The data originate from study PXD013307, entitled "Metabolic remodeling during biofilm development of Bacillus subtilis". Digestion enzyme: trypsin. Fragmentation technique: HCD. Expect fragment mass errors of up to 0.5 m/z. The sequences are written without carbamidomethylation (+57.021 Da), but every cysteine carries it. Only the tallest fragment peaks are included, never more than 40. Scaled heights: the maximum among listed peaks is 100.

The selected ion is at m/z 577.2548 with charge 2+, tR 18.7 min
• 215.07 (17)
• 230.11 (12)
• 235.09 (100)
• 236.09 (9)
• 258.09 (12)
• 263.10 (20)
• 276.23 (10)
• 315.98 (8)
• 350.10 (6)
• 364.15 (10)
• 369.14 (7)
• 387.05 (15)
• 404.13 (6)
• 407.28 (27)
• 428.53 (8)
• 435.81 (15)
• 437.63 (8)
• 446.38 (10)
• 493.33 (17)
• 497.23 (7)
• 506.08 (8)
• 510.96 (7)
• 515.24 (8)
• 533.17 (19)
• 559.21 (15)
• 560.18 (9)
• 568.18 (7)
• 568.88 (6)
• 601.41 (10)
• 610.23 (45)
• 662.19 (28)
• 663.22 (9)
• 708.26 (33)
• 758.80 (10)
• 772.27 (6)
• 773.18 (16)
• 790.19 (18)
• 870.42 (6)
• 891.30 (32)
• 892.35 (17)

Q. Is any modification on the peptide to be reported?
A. Modifications to report: none.

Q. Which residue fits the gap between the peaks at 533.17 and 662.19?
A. Delta = 129.02; match: glutamate (E) (residue mass 129.04).

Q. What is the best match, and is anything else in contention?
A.
1. DFTQEEQEK 0.99

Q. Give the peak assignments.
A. a2 (235.09), y2-H2O or y4-H2O^2 (258.09), b2 (263.10), y2 (276.23), b3 (364.15), y3 (404.13), y7^2 (446.38), y4-H2O (515.24), y4 (533.17), prec-H2O^2 (568.18), y5 (662.19), y5+i (663.22), y6-H2O (772.27), y6-NH3 (773.18), y6 (790.19), y7 (891.30), y7+i (892.35)

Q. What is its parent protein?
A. Uncharacterized protein (zpbO, S5DW22), residues 23 to 31.

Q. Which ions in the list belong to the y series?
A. y2, y3, y4, y5, y6 and y7.